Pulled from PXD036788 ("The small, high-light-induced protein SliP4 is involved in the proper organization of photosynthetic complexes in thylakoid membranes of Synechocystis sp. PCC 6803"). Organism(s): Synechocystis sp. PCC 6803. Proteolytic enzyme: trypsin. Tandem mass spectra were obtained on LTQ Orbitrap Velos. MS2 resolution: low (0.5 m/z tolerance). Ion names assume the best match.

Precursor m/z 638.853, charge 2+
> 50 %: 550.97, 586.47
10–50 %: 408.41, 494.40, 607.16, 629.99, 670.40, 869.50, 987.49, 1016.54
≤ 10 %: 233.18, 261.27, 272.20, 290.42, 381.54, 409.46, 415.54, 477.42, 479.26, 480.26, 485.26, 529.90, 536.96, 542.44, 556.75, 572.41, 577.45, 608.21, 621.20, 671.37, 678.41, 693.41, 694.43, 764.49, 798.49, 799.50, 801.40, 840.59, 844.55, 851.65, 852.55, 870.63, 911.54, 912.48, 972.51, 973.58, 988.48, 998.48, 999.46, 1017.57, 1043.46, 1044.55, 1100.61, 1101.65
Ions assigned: 670.40 is y7 | 798.49 is y8 | 869.50 is y9 | 1016.54 is y10 | 261.27 is b2 | 479.26 is b4 | 607.16 is b5 | 801.40 is b7 | 987.49 is b9 | 494.40 is b9²⁺ | 1100.61 is b10 | 550.97 is b10²⁺ | 586.47 is b11²⁺ | 577.45 is b11-H2O²⁺ | 233.18 is a2 | 629.99 is prec-H2O²⁺ | 480.26 is b4+i | 608.21 is b5+i | 671.37 is y7+i | 799.50 is y8+i | 870.63 is y9+i | 988.48 is b9+i | 1017.57 is y10+i | 1101.65 is b10+i
Top hit: M[Oxidation]IFAKPPSVLAS (confident)
Explained intensity: 80% | Bonds covered: 8 of 11 | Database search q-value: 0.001 | Protein match: Uncharacterized PIN and TRAM-domain containing protein slr1972 (slr1972, P74117) | Position in protein: 348-359 | Species: Synechocystis sp.